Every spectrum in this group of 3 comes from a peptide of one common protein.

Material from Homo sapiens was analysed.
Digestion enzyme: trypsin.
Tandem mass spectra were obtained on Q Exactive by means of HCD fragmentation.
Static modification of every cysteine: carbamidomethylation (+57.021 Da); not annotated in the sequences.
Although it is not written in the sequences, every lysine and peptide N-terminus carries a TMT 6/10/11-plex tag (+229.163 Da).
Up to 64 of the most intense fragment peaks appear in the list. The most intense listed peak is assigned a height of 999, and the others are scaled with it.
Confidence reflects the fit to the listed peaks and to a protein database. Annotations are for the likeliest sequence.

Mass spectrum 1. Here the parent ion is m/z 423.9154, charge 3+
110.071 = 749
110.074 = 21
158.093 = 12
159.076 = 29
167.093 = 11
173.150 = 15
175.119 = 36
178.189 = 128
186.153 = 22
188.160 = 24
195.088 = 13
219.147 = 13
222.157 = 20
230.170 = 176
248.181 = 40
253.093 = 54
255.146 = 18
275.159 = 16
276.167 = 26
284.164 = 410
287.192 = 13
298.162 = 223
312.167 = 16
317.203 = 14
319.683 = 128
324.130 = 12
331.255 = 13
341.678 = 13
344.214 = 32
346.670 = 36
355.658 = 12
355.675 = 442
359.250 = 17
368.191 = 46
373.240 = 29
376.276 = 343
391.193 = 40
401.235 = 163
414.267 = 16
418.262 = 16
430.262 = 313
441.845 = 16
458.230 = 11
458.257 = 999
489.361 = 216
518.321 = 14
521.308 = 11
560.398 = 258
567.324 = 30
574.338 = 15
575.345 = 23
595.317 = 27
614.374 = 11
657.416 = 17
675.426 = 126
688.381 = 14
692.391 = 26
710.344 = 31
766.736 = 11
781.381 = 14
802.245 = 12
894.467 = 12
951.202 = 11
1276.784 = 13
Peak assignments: 110.071 imm. H, 167.093 int(GH-28), 195.088 int(GH), 230.170 tag ion, 253.093 int(HD), 287.192 b1, 298.162 b5^2+, 324.130 int(HDA), 344.214 b2, 346.670 b6-18^2+, 355.675 b6^2+, 359.250 y1-17, 373.240 a3, 376.276 y1, 391.193 b7^2+, 401.235 b3, 430.262 a4, 458.257 b4, 489.361 y2, 560.398 y3, 567.324 a5, 595.317 b5, 657.416 y4-18, 675.426 y4, 710.344 b6, 781.381 b7, 894.467 b8
Peptide call: GGGGHDALK
Posterior probability: 99%

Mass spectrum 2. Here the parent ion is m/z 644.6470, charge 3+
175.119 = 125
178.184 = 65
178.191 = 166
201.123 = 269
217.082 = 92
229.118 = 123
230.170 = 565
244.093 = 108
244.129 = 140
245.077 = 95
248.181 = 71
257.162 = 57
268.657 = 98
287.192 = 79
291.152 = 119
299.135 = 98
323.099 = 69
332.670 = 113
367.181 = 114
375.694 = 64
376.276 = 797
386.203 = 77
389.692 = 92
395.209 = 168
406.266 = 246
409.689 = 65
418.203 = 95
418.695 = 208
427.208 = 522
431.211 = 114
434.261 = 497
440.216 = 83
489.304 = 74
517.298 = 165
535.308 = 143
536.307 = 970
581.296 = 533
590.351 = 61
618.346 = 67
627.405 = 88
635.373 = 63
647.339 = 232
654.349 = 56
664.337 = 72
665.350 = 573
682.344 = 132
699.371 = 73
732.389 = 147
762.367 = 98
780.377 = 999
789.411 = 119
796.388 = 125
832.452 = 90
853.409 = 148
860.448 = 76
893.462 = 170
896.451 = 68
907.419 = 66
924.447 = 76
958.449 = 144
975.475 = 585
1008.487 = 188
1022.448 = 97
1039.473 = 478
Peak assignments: 201.123 int(DI-28), 217.082 int(DE-28), 229.118 int(DI), 230.170 tag ion, 244.093 int(GAD), 245.077 int(DE), 268.657 y2^2+, 287.192 b1, 376.276 y1, 406.266 a2, 434.261 b2, 517.298 b3-64, 536.307 y2, 581.296 b3, 618.346 b4-64, 647.339 y3-18, 654.349 a4, 664.337 b4-18, 665.350 y3, 682.344 b4, 732.389 b5-64, 762.367 y4-18, 780.377 y4, 789.411 b6-64, 796.388 b5, 853.409 b6, 860.448 b7-64, 893.462 y5, 896.451 a7, 907.419 b7-17, 924.447 b7, 975.475 b8-64, 1008.487 y6, 1022.448 b8-17, 1039.473 b8
Peptide call: GFM[+15.9949]TNGADIDECK
Posterior probability: 99%

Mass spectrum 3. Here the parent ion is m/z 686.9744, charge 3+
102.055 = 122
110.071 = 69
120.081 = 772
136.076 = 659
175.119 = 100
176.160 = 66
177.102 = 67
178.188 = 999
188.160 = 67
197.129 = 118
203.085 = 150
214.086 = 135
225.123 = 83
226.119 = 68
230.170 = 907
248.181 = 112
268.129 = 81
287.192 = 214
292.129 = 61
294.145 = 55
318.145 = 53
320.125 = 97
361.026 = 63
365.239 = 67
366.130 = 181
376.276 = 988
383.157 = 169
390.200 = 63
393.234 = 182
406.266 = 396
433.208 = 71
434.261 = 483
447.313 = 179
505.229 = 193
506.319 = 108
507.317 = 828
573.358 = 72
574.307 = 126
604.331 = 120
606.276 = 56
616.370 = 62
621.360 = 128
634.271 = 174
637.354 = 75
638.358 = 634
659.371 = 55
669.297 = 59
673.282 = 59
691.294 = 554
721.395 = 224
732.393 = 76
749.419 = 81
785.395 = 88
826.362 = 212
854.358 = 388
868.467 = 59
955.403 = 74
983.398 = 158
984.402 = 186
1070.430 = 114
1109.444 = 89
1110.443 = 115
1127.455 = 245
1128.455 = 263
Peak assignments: 102.055 imm. E, 120.081 imm. F, 136.076 imm. Y, 230.170 tag ion, 292.129 int(SGF), 376.276 y1, 390.200 b1, 505.229 b2, 507.317 y2, 606.276 a3, 634.271 b3, 638.358 y3, 673.282 b4-18, 691.294 b4, 721.395 y4-64, 785.395 y4, 826.362 y12-18^2+, 854.358 b5, 868.467 y5-64, 955.403 a6, 983.398 b6, 984.402 b6 isotope, 1070.430 b7, 1109.444 b8-18, 1110.443 b8-18 isotope, 1127.455 b8, 1128.455 b8 isotope
Peptide call: CDEGYESGFM[+15.9949]MMK
Posterior probability: 98%

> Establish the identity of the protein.
Fibrillin-1 (FBN1, P35555).